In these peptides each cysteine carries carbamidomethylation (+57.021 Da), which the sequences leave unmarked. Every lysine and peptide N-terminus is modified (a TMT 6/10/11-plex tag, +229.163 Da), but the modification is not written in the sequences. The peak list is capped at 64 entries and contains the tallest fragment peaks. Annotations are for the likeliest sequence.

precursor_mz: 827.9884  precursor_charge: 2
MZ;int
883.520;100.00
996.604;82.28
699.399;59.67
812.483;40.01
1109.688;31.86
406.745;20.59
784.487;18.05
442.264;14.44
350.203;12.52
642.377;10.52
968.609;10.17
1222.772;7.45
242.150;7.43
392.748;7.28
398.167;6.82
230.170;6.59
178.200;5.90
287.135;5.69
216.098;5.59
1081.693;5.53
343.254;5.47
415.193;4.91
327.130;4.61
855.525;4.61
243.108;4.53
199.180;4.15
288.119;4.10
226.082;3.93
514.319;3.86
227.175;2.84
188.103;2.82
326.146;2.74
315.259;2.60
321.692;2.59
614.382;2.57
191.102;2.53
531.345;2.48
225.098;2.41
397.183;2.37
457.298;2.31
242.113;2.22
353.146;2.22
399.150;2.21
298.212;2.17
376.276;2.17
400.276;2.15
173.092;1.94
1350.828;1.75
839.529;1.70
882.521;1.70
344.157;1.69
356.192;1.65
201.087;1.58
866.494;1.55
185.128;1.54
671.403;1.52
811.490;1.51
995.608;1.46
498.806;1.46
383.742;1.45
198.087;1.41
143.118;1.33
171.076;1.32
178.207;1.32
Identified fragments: 191.102 y2; 343.254 b1; 400.276 b2; 457.298 b3; 514.319 b4; 642.377 b5; 699.399 b6; 812.483 b7; 883.520 b8; 996.604 b9; 1109.688 b10; 1222.772 b11; 1350.828 b12; 173.092 y2-H2O; 287.135 y3-H2O; 288.119 y3-NH3; 415.193 y4-H2O; 866.494 b8-NH3; 315.259 a1; 614.382 a5; 671.403 a6; 784.487 a7; 855.525 a8; 968.609 a9; 1081.693 a10; 185.128 internal IA; 188.103 internal NT-CO; 198.087 internal NT-H2O; 199.180 internal LI-CO; 216.098 internal NT; 227.175 internal LI; 242.150 internal IQ; 243.108 internal QN; 298.212 internal IAL; 326.146 internal QNT-H2O; 344.157 internal QNT; 356.192 internal IQN; 230.170 whole tag
Ranking:
1. IGGGQGIALIIQNTA | 99%
PTMs: only the fixed ones
Error: +0.4 ppm
Share of listed intensity explained: 81%
Backbone bonds with an ion: 13 of 14
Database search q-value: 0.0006
Protein: 3-ketoacyl-CoA thiolase, mitochondrial (Acaa2, Q8BWT1)
Taxon: Mus musculus
Observed mass: 1653.962 Da
Order taken from the database: T14-A15

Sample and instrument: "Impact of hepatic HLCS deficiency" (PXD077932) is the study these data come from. The sample was obtained from Mus musculus. Conditions of this sample: run type: fraction series; material: liver; genotype: Hlcs floxed; time: 24 h fasted; tmt mix: eGFP-injected control and iCre-injected Hlcs liver knockout; fraction: 10. The digestion used trypsin. Run on Orbitrap Fusion Lumos, fragmented with HCD.